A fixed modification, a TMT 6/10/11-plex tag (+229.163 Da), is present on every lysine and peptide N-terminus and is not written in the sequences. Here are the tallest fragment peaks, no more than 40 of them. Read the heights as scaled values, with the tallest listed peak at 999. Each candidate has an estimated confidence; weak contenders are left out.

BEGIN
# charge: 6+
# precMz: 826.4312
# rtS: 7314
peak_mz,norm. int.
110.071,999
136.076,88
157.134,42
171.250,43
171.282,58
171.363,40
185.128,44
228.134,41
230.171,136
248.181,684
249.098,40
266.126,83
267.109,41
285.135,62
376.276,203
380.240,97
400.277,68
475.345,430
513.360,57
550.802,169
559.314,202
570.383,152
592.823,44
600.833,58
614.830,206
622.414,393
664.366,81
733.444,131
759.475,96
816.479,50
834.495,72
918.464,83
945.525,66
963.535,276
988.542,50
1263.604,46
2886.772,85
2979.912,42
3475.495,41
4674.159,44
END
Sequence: no reliable match
Observed mass: 4952.544 Da

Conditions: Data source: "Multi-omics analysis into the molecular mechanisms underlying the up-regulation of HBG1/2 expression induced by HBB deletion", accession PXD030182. This one is from Homo sapiens. The digestion used trypsin. For these measurements the instrument was LTQ Orbitrap and fragmentation was done by HCD.